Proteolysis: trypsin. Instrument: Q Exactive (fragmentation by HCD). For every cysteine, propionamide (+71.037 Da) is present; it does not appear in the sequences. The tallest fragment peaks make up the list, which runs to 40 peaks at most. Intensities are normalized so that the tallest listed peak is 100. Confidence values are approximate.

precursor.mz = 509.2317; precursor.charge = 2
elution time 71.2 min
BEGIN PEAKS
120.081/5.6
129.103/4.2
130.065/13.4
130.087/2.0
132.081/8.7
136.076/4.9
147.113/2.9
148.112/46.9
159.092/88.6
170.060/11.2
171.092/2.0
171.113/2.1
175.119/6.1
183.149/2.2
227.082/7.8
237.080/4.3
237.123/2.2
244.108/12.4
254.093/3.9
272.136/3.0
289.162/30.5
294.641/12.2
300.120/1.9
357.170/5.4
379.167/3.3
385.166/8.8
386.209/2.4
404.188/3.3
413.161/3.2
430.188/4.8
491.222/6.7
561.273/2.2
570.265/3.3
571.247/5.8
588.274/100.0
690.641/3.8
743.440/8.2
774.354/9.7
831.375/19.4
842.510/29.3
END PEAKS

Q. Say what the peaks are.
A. y1+ +R 175.119 | y2+ +N 289.162 | y3+ +D 404.188 | y4+ +S 491.222 | y5+ +P 588.274 | y5++ 294.641 | y6+ +W 774.354 | y7+ +G 831.375 | b2+ +WG 244.108 | b3+ +W 430.188 | y2-NH3+ 272.136 | y5-H2O+ 570.265 | y5-NH3+ 571.247 | y6-NH3++ 379.167 | internal-PSD 300.120 | imm W 159.092

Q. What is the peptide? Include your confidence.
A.
1) WGWPSDNR, probability 0.99

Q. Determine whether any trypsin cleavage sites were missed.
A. No.

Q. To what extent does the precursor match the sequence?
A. The theoretical m/z is 509.2305, which gives an error of +2.4 ppm.

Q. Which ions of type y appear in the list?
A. y1, y2, y3, y4, y5, y6 and y7.

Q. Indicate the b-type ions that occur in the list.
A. b2 and b3.